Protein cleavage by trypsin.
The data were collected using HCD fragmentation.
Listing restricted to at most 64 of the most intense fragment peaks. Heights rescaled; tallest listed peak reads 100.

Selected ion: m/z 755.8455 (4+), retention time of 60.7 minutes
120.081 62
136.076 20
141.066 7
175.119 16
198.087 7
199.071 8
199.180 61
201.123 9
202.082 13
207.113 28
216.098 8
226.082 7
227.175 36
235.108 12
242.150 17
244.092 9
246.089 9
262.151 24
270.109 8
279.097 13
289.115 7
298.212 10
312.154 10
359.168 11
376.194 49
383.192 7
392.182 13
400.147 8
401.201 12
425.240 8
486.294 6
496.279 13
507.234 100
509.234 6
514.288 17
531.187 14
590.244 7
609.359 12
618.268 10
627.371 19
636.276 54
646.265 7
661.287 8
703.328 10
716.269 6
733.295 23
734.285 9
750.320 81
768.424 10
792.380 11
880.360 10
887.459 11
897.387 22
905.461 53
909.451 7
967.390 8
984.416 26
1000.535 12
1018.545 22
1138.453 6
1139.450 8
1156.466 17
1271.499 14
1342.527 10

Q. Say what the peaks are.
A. {"175.119": "y1 +R", "262.151": "y2 +S", "376.194": "y3 +N", "507.234": "y4 +M", "636.276": "y5 +E", "750.320": "y6 +N", "897.387": "y7 +F", "984.416": "y8 +S", "1156.466": "y10 +GD", "1271.499": "y11 +D", "1342.527": "y12 +A", "227.175": "b2 +LL", "298.212": "b3 +A", "514.288": "b5 +SE", "627.371": "b6 +I", "905.461": "b8 +YD", "1018.545": "b9 +I", "359.168": "y3-NH3", "618.268": "y5-H2O", "733.295": "y6-NH3", "880.360": "y7-NH3", "967.390": "y8-NH3", "1138.453": "y10-H2O", "1139.450": "y10-NH3", "496.279": "b5-H2O", "609.359": "b6-H2O", "887.459": "b8-H2O", "1000.535": "b9-H2O", "199.180": "a2", "486.294": "a5", "198.087": "int QS-H2O", "202.082": "int SN", "207.113": "int SF-CO", "216.098": "int QS", "226.082": "int NE-H2O", "235.108": "int SF", "242.150": "int LQ", "244.092": "int NE", "246.089": "int NM", "279.097": "int YD", "289.115": "int SSN", "392.182": "int IYD", "401.201": "int LASE", "120.081": "F immonium", "136.076": "Y immonium"}

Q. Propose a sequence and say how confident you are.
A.
  LLASEIYDILQSSNMADGDSFNEMNSR 99%

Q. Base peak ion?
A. m/z 507.234 is identified as y4, representing the last 4 residues (MNSR), charge 1+.

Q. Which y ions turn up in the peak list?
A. y1, y2, y3, y4, y5, y6, y7, y8, y10, y11 and y12.

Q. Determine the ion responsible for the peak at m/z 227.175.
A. The ion observed at m/z 227.175 is b2. It represents the first 2 residues (LL), charge 1+.

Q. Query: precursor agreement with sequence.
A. By calculation the m/z is 755.8458, which means an error of -0.3 ppm.